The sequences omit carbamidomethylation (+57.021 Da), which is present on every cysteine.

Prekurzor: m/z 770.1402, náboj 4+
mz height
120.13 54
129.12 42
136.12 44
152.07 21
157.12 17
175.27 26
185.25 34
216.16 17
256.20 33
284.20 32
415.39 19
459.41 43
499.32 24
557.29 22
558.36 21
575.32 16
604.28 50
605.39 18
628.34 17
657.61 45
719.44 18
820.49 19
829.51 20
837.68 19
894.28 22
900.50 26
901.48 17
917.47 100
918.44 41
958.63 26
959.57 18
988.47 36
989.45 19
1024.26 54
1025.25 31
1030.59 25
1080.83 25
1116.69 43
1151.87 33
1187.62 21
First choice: QTFNTAIAAIMELMNKLAKAPTDGEQDR
Assignment confidence: 99%
Not ruled out: none found
Elemental formula: C131H217N37O44S2
Theoretical neutral mass: 3076.5322 Da
Precursor error: -0.1 ppm
Species: Escherichia coli
Order taken from the database: Q1-I7, M14-L17, A18-K19, G24-D27
Fragment ions:
120.13 → Imm-F
157.12 → y1-H2O
175.27 → y1
459.41 → y8(2+)
575.32 → b5-NH3
604.28 → y5
605.39 → y5 13C
719.44 → y6
820.49 → y7
829.51 → b8-H2O or y23(3+)
837.68 → y15(2+)
894.28 → y16(2+)
900.50 → b9-H2O or y8-NH3
917.47 → y8
958.63 → y17(2+)
988.47 → y9
989.45 → y9 13C
1024.26 → y18(2+)
1080.83 → y19(2+)
1151.87 → y21(2+)
1187.62 → y11

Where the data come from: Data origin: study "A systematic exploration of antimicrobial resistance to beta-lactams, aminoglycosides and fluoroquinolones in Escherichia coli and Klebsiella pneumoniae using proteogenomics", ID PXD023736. The sample derives from Escherichia coli. Conditions of this sample: material: cell pellet; medium: Mueller-Hinton II broth; time: overnight culture. Proteins were cut into peptides with trypsin. Measured on Orbitrap Fusion Lumos (HCD). Fragments were measured at unit resolution, so match them within 0.5 m/z.